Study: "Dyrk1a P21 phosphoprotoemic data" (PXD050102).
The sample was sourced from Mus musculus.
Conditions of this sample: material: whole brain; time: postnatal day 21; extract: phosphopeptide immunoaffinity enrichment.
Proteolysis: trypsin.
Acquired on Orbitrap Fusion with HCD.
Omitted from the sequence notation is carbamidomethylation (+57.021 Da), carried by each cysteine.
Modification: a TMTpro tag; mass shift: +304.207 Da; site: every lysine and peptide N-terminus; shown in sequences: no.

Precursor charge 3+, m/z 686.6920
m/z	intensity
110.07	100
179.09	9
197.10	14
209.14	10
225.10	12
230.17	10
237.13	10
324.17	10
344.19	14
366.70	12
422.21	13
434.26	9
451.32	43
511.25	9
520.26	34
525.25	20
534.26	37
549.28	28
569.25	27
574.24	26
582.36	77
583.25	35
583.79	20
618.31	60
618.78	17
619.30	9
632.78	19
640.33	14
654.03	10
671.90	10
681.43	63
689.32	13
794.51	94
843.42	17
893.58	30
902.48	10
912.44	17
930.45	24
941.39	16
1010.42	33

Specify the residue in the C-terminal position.
Residue: lysine (K).

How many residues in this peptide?
12 amino acid residues.

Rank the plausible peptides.
EDS(+79.97)PQSHVLVMK, very high, 99%

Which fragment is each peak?
ion	m/z
imm H	110.07
int(SH-CO)	197.10
int(HV-CO)	209.14
int(SH)	225.10
int(HV)	237.13
int(SHV)	324.17
b1	434.26
y1	451.32
b7-H3PO4(2+)	534.26
b2	549.28
b7-H2O(2+)	574.24
y2	582.36
b7(2+)	583.25
b8-H3PO4(2+)	583.79
b3-H3PO4	618.31
b8(2+)	632.78
b9-H3PO4(2+)	640.33
precursor-H3PO4(3+)	654.03
y9(2+)	671.90
y3	681.43
b9(2+)	689.32
y4	794.51
b5-H3PO4	843.42
y5	893.58
b6-H3PO4	930.45
b5	941.39
b6-H2O	1010.42

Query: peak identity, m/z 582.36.
Ion: y2. m/z: 582.36. Corresponds to the last 2 residues (MK), charge 1+.